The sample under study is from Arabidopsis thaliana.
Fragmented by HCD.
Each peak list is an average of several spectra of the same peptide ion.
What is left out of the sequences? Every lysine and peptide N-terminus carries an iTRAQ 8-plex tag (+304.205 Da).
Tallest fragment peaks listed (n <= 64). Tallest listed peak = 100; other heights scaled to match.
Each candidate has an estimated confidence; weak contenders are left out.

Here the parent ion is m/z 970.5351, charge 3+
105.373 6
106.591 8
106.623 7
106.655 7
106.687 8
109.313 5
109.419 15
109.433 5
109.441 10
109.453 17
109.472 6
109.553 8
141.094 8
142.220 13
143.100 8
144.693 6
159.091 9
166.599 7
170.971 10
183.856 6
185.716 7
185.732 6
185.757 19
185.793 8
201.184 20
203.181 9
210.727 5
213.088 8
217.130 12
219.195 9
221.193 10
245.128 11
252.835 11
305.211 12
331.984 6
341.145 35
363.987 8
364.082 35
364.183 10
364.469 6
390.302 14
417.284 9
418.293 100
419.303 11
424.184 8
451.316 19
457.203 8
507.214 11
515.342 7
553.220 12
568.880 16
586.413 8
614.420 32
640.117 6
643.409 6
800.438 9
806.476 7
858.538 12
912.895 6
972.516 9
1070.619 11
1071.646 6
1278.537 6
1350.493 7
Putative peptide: IPVPFPDPAGDTTVLIGDWYK
Estimated probability: 90%
Modified residues: only the fixed ones; Theoretical neutral mass: 2908.5836 Da; Cleavages seen: 8 of 20; Residues whose order the peaks leave open: P4-F5, P6-D7, P8-I16, G17-D18, W19-Y20
Peak identities:
  451.316 y1
  800.438 y3
  972.516 y5
  418.293 b1
  515.342 b2
  614.420 b3
  858.538 b5
  1070.619 b7
  390.302 a1
  586.413 a3
  341.145 int DPAG
  457.203 int PFPD
  553.220 int PDPAGD
  159.091 Imm-W
  305.211 cleaved tag
  419.303 b1 isotope